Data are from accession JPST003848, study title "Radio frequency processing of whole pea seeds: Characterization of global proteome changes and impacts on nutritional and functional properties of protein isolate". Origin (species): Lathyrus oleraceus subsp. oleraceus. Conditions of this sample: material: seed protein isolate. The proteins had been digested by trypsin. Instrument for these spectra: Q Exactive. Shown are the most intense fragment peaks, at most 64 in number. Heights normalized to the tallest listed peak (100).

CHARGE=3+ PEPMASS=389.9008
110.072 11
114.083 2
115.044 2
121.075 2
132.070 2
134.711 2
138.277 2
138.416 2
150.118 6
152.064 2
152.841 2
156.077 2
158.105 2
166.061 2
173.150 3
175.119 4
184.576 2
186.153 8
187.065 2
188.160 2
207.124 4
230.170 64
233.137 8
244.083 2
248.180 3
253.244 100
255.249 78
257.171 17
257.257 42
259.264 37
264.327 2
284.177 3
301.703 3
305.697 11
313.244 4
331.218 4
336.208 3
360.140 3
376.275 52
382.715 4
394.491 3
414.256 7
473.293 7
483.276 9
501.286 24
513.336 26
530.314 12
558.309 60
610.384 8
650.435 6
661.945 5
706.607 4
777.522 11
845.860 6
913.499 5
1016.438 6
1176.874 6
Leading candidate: (tmt)-PSSGPHK(tmt) (95%)
Modifications: a TMT 6/10/11-plex tag on the N-terminus and a TMT 6/10/11-plex tag on K7
Chemical formula: C46[13C]8H88N12[15N]2O14
Calculated mass: 1166.6814 Da
Share of listed intensity explained: 43%
Bond coverage: 5 of 6
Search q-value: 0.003
Measured neutral mass: 1166.681 Da
Order taken from the database: P1-S2
Peak identities: 110.072 [immonium H], 230.170 [tag ion], 257.171 [y2++], 305.697 [y3++], 376.275 [y1], 414.256 [b2], 473.293 [a3], 483.276 [b3-H2O], 501.286 [b3], 513.336 [y2], 530.314 [a4], 558.309 [b4], 610.384 [y3]